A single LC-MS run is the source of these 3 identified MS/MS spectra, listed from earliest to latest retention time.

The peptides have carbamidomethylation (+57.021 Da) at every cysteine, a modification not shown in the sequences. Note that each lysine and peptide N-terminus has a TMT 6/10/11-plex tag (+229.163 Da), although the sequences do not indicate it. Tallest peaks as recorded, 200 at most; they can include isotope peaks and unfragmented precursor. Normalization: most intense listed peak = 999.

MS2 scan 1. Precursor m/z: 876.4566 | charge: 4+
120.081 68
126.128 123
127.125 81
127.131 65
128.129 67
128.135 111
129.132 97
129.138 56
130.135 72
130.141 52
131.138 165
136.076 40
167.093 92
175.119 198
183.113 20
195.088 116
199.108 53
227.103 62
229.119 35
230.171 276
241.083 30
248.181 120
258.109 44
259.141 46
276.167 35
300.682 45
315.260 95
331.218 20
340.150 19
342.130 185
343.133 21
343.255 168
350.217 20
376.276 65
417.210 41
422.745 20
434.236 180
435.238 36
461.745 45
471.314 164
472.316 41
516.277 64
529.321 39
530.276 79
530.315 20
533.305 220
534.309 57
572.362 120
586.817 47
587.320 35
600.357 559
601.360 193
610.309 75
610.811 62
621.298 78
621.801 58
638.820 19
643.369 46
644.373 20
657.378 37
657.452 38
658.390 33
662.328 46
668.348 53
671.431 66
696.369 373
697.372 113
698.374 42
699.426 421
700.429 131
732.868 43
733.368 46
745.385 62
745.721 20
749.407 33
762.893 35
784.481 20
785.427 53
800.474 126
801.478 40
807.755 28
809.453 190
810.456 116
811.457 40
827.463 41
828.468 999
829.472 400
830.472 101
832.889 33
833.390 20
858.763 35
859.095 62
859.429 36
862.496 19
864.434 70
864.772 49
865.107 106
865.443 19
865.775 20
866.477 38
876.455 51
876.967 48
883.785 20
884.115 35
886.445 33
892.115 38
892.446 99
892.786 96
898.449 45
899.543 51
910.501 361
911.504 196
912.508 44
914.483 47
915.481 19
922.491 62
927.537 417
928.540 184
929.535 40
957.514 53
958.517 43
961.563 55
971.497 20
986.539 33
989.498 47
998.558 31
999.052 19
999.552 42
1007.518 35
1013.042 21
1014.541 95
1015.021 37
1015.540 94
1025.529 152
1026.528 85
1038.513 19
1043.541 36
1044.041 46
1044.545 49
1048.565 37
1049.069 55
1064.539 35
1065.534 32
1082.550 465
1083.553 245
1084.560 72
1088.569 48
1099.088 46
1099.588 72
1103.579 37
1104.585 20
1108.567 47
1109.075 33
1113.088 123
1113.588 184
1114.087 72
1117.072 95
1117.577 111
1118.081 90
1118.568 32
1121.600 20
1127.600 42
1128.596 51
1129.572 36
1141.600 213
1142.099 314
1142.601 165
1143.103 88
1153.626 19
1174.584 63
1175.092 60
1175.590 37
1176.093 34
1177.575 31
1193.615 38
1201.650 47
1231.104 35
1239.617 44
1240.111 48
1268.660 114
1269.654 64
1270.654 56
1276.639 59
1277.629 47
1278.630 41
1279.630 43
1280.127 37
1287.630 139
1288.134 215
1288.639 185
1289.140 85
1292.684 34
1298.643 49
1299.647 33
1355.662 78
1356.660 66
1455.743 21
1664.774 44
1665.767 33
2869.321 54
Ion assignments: y1+ +R = 175.119; y2+ +T = 276.167; y4+ +GT = 434.236; y5+ +V = 533.305; y6+ +Y = 696.369; y7+ +L = 809.453; y8+ +T = 910.501; y9+ +D = 1025.529; y10+ +G = 1082.550; y11++ +H = 610.309; y12+ +G = 1276.639; y12++ = 638.820; y19++ = 1015.021; y20++ +G = 1043.541; y21++ +F = 1117.072; y22++ +D = 1174.584; y24++ +PE = 1287.630; y24+++ = 858.763; b1+ +L = 343.255; b2+ +Q = 471.314; b3+ +E = 600.357; b4+ +V = 699.426; b5+ +E = 828.468; b6+ +V = 927.537; b8+ +PE = 1153.626; b9+ +D = 1268.660; b16++ = 1013.042; b17++ +A = 1048.565; b18++ +E = 1113.088; b19++ +G = 1141.600; b22+++ +HGD = 864.434; y2-NH3+ = 259.141; y4-NH3+ = 417.210; y5-NH3+ = 516.277; y9-H2O+ = 1007.518; y10-H2O+ = 1064.539; y21-NH3++ = 1108.567; a1+ = 315.260; a3+ = 572.362; a4+ = 671.431; a5+ = 800.474; a6+ = 899.543; int GH-CO = 167.093; int GH = 195.088; int PE-CO = 199.108; int PE = 227.103; int EV = 229.119; int QE = 258.109; int PED = 342.130; immonium F = 120.081; immonium Y = 136.076; cleaved tag = 230.171; reporter = 126.128; reporter = 127.125; reporter = 127.131; reporter = 128.129; reporter = 128.135; reporter = 129.132; reporter = 129.138; reporter = 130.135; reporter = 130.141; reporter = 131.138; int PED isotope = 343.133; y4+ isotope = 435.238; b2+ isotope = 472.316; y5+ isotope = 534.309; b3+ isotope = 601.360; y11++ isotope = 610.811; y6+ isotope = 697.372; y6+ 2nd isotope = 698.374; b4+ isotope = 700.429; a5+ isotope = 801.478; y7+ isotope = 810.456; y7+ 2nd isotope = 811.457; b5+ isotope = 829.472; b5+ 2nd isotope = 830.472; y24+++ isotope = 859.095; y24+++ 2nd isotope = 859.429; b22+++ isotope = 864.772; b22+++ 2nd isotope = 865.107; b22+++ 3rd isotope = 865.443; y8+ isotope = 911.504; y8+ 2nd isotope = 912.508; b6+ isotope = 928.540; y9+ isotope = 1026.528; y20++ isotope = 1044.041; y20++ 2nd isotope = 1044.545; b17++ isotope = 1049.069; y10-H2O+ isotope = 1065.534; y10+ isotope = 1083.553; y10+ 2nd isotope = 1084.560; y21-NH3++ isotope = 1109.075; b18++ isotope = 1113.588; b18++ 2nd isotope = 1114.087; y21++ isotope = 1117.577; y21++ 2nd isotope = 1118.081; b19++ isotope = 1142.099; b19++ 2nd isotope = 1142.601; b19++ 3rd isotope = 1143.103; y22++ isotope = 1175.092; y22++ 2nd isotope = 1175.590; y22++ 3rd isotope = 1176.093; b9+ isotope = 1269.654; b9+ 2nd isotope = 1270.654; y24++ isotope = 1288.134; y24++ 2nd isotope = 1288.639; y24++ 3rd isotope = 1289.140
Sequence: LQEVEVPEDFGPVRTVAEGHGDTLYVGTTR as its M+2 isotope 99%
Molecular formula: C151[13C]4H243N40[15N]O51
Monoisotopic mass: 3499.7786 Da
Backbone bonds with an ion: 23 of 29
Protein match: Echinoderm microtubule-associated protein-like 2 (EML2, O95834)

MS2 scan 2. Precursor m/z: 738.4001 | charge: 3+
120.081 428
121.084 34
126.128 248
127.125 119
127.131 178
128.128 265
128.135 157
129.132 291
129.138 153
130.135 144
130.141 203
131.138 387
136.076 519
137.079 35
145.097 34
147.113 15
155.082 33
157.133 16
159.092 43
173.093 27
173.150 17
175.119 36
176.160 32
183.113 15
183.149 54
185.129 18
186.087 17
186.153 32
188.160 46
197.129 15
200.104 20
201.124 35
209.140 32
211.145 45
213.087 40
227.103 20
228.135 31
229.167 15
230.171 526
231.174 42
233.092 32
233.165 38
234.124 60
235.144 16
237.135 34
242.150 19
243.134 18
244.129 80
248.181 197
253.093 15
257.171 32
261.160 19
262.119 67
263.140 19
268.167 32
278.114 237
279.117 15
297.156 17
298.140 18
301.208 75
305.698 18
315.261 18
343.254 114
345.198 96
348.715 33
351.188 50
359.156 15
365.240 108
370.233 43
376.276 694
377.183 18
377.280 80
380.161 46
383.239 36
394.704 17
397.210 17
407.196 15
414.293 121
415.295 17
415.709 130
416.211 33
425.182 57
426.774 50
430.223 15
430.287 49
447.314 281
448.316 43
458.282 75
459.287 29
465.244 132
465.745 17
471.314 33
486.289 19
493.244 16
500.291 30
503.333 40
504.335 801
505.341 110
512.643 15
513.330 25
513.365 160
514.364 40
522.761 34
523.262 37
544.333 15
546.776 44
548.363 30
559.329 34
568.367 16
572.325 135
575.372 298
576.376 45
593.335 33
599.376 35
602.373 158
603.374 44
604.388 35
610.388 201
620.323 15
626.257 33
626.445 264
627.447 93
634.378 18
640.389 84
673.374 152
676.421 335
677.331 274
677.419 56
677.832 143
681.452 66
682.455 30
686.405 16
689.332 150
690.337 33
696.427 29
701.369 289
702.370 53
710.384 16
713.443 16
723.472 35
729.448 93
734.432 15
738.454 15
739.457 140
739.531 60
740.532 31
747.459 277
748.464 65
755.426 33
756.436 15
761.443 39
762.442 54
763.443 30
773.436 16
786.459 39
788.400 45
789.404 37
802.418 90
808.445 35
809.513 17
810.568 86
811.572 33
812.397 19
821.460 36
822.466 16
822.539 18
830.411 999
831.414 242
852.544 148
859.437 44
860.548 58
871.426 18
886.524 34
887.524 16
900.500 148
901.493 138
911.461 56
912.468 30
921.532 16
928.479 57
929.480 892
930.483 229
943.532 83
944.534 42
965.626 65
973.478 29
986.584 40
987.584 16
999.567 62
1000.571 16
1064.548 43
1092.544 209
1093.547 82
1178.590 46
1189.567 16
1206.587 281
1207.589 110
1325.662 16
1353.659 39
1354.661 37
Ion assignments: y1+ +K = 376.276; y2+ +A = 447.314; y3+ +G = 504.335; y4+ +A = 575.372; y5+ +T = 676.421; y6+ +A = 747.459; y7+ +L = 860.548; b1+ +D = 345.198; b2+ +I = 458.282; b3+ +N = 572.325; b4+ +Q(deam) = 701.369; b5+ +E = 830.411; b6+ +V = 929.480; b7+ +Y = 1092.544; b8+ +N = 1206.587; b9+ +F = 1353.659; y6-H2O+ = 729.448; b5-H2O+ = 812.397; b6-H2O+ = 911.461; b8-NH3+ = 1189.567; a2+ = 430.287; a3+ = 544.333; a4+ = 673.374; a5+ = 802.418; a7+ = 1064.548; a8+ = 1178.590; a9+ = 1325.662; int AT-CO = 145.097; int AT-H2O = 155.082; int LA-CO = 157.133; int AT = 173.093; int LA = 185.129; int AGA = 200.104; int IN = 228.135; int FL-CO = 233.165; int NF-CO = 234.124; int VY-CO = 235.144; int ATA = 244.129; int FL = 261.160; int NF = 262.119; int VY = 263.140; int YN = 278.114; int VYN = 377.183; int YNF = 425.182; immonium F = 120.081; immonium Y = 136.076; cleaved tag = 230.171; reporter = 126.128; reporter = 127.125; reporter = 127.131; reporter = 128.128; reporter = 128.135; reporter = 129.132; reporter = 129.138; reporter = 130.135; reporter = 130.141; reporter = 131.138; immonium F isotope = 121.084; immonium Y isotope = 137.079; cleaved tag isotope = 231.174; int YN isotope = 279.117; y1+ isotope = 377.280; y2+ isotope = 448.316; b2+ isotope = 459.287; y3+ isotope = 505.341; y4+ isotope = 576.376; y5+ isotope = 677.419; b4+ isotope = 702.370; y6+ isotope = 748.464; b5+ isotope = 831.414; b6-H2O+ isotope = 912.468; b6+ isotope = 930.483; b7+ isotope = 1093.547; b8+ isotope = 1207.589; b9+ isotope = 1354.661
Sequence: DINQ(deam)EVYNFLATAGAK 95%
Molecular formula: C94[13C]8H159N21[15N]2O31
Monoisotopic mass: 2212.1781 Da
Backbone bonds with an ion: 15 of 15
Protein match: Aconitate hydratase, mitochondrial (ACO2, Q99798)

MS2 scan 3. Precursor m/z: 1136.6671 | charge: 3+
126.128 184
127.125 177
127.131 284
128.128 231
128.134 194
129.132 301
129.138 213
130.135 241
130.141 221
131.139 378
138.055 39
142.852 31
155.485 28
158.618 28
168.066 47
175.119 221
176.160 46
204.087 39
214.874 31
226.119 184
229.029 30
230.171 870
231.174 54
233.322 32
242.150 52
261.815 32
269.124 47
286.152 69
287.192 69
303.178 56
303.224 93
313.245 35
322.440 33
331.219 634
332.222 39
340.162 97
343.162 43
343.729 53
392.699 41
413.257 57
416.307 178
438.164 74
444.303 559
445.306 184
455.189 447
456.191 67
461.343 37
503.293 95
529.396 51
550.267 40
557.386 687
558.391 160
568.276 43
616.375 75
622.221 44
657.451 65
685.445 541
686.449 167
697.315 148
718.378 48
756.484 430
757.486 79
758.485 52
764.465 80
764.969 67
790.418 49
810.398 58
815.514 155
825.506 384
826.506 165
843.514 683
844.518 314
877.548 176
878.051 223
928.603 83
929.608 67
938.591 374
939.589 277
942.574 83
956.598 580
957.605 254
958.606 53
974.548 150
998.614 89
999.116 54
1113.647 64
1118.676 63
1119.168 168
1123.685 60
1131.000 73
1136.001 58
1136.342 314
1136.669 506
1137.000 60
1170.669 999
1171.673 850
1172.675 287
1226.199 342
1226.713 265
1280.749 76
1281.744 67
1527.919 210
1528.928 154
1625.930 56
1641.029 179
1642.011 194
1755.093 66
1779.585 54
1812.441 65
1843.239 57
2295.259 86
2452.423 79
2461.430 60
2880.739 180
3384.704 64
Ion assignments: y1+ +R = 175.119; y2+ +Q = 303.178; y4+ +SI = 503.293; y5+ +L = 616.375; y8+ +NML = 974.548; y10+ +PV = 1170.669; y11+ +K = 1527.919; y11++ = 764.465; y13++ +IL = 877.548; y15++ +IE = 998.614; y17++ +N(deam)D = 1113.647; y19++ +PQ = 1226.199; b1+ +T = 331.219; b2+ +I = 444.303; b3+ +L = 557.386; b4+ +Q = 685.445; b5+ +A = 756.484; b6+ +S = 843.514; b7+ +L = 956.598; b16++ = 1119.168; y2-NH3+ = 286.152; b6-H2O+ = 825.506; b7-H2O+ = 938.591; a1+ = 303.224; a2+ = 416.307; a3+ = 529.396; a4+ = 657.451; a6+ = 815.514; a7+ = 928.603; int PQ = 226.119; int LQ = 242.150; cleaved tag = 230.171; reporter = 126.128; reporter = 127.125; reporter = 127.131; reporter = 128.128; reporter = 128.134; reporter = 129.132; reporter = 129.138; reporter = 130.135; reporter = 130.141; reporter = 131.139; cleaved tag isotope = 231.174; b1+ isotope = 332.222; b2+ isotope = 445.306; b3+ isotope = 558.391; b4+ isotope = 686.449; b5+ isotope = 757.486; b5+ 2nd isotope = 758.485; y11++ isotope = 764.969; b6-H2O+ isotope = 826.506; b6+ isotope = 844.518; y13++ isotope = 878.051; a7+ isotope = 929.608; b7-H2O+ isotope = 939.589; b7+ isotope = 957.605; b7+ 2nd isotope = 958.606; y15++ isotope = 999.116; y10+ isotope = 1171.673; y10+ 2nd isotope = 1172.675; y11+ isotope = 1528.928
Sequence: TILQASLPQN(deam)DIEILKPVNMLLSIQR as its M+1 isotope 85%
Molecular formula: C147[13C]8H266N36[15N]2O44S
Monoisotopic mass: 3405.9675 Da
Backbone bonds with an ion: 17 of 25
Protein match: Intermembrane lipid transfer protein VPS13C (VPS13C, Q709C8)

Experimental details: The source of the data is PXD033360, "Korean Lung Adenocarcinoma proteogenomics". The sample material stems from Homo sapiens. Sample details: material: lung tissue; clinical group: never-smoker lung adenocarcinoma without EGFR or ALK alteration; extract: tryptic peptides, high-pH reversed-phase fraction, global proteome; fraction: 3. Cleavage enzyme: trypsin. Precursors were fragmented using HCD; instrument: Q Exactive.